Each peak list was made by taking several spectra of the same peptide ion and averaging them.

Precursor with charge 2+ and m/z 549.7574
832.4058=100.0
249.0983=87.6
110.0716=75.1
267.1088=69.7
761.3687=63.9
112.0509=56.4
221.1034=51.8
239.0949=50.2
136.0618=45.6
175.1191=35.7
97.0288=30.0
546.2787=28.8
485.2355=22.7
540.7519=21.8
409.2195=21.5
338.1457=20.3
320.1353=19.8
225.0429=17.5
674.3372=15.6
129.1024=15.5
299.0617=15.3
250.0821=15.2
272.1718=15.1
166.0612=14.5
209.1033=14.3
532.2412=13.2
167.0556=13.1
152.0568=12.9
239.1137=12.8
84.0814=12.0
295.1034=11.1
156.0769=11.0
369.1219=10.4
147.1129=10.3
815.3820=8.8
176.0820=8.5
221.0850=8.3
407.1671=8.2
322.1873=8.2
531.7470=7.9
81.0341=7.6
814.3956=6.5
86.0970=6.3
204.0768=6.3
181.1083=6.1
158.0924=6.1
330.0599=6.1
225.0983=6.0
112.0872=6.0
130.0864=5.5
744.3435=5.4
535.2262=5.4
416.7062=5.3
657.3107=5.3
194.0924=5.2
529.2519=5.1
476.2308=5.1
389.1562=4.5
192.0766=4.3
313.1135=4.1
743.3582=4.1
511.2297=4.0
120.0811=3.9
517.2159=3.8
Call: EHASQHSFR
Confidence: confident
Lower-ranked matches: none
Molecular formula: C46H67N17O15; Matched intensity: 58%
Peak labels:
832.4058=100.0 = y7
249.0983=87.6 = b2-H2O
110.0716=75.1 = immonium H
267.1088=69.7 = b2
761.3687=63.9 = y6
112.0509=56.4 = n/a
221.1034=51.8 = n/a
239.0949=50.2 = n/a
136.0618=45.6 = n/a
175.1191=35.7 = y1
97.0288=30.0 = n/a
546.2787=28.8 = y4
485.2355=22.7 = y8^2
540.7519=21.8 = precursor-H2O^2
409.2195=21.5 = y3
338.1457=20.3 = b3
320.1353=19.8 = b3-H2O
225.0429=17.5 = n/a
674.3372=15.6 = y5
129.1024=15.5 = n/a
299.0617=15.3 = n/a
250.0821=15.2 = n/a
272.1718=15.1 = n/a
166.0612=14.5 = n/a
209.1033=14.3 = int. HA
532.2412=13.2 = n/a
167.0556=13.1 = n/a
152.0568=12.9 = n/a
239.1137=12.8 = a2
84.0814=12.0 = n/a
295.1034=11.1 = n/a
156.0769=11.0 = n/a
369.1219=10.4 = n/a
147.1129=10.3 = n/a
815.3820=8.8 = y7-NH3
176.0820=8.5 = n/a
221.0850=8.3 = n/a
407.1671=8.2 = b4-H2O
322.1873=8.2 = y2
531.7470=7.9 = n/a
81.0341=7.6 = n/a
814.3956=6.5 = y7-H2O
86.0970=6.3 = n/a
204.0768=6.3 = n/a
181.1083=6.1 = int. HA-CO
158.0924=6.1 = y1-NH3
330.0599=6.1 = n/a
225.0983=6.0 = int. HS
112.0872=6.0 = immonium R-NH3
130.0864=5.5 = n/a
744.3435=5.4 = y6-NH3
535.2262=5.4 = b5-H2O
416.7062=5.3 = y7^2
657.3107=5.3 = y5-NH3
194.0924=5.2 = n/a
529.2519=5.1 = y4-NH3
476.2308=5.1 = y8-H2O^2
389.1562=4.5 = n/a
192.0766=4.3 = n/a
313.1135=4.1 = n/a
743.3582=4.1 = y6-H2O
511.2297=4.0 = n/a
120.0811=3.9 = immonium F
517.2159=3.8 = n/a

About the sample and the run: Sample from Escherichia coli. Fragmentation was carried out by HCD.